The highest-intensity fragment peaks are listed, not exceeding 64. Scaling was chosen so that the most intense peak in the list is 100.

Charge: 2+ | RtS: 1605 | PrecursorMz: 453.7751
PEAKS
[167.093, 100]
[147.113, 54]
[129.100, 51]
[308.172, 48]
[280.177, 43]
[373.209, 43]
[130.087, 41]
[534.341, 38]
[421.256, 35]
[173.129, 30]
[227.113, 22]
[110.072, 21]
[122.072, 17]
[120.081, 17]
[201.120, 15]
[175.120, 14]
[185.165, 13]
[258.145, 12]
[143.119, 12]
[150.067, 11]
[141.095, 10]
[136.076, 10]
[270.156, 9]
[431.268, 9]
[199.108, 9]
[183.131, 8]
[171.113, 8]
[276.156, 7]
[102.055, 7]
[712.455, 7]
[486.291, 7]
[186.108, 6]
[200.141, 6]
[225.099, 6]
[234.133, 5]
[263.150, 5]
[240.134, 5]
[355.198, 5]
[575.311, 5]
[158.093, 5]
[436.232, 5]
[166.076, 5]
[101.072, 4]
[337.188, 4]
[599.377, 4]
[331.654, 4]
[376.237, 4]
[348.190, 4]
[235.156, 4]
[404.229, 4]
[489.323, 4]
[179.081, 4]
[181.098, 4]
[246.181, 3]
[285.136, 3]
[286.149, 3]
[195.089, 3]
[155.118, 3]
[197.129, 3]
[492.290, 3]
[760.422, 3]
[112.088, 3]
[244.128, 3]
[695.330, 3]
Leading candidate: (cam)-HLILPEK
Estimated probability: 0.70
Other possibilities: H(cam)LILPEK, probability 0.20
Taxon: Homo sapiens
Neutral mass: 905.536 Da
Assignments (best match): 147.11 -> y1; 276.16 -> y2; 373.21 -> y3; 486.29 -> y4; 599.38 -> y5; 712.46 -> y6; 195.09 -> b1; 308.17 -> b2; 421.26 -> b3; 534.34 -> b4; 130.09 -> y1-17; 258.15 -> y2-18; 355.20 -> y3-18; 167.09 -> a1; 280.18 -> a2; 102.06 -> immonium E; 110.07 -> immonium H

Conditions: Sample origin: Homo sapiens. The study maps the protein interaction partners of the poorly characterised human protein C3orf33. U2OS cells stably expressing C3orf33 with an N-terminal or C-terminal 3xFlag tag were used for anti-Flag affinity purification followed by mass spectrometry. The sample: strain: U2OS; material: cells; genotype: stable expression of 3xFlag-tagged C3orf33; treatment: anti-Flag affinity purification; medium: DMEM high glucose with 10% FBS; extract: anti-Flag bead eluate (3xFlag peptide competition). Digestion enzyme: trypsin. MS instrument: Q Exactive.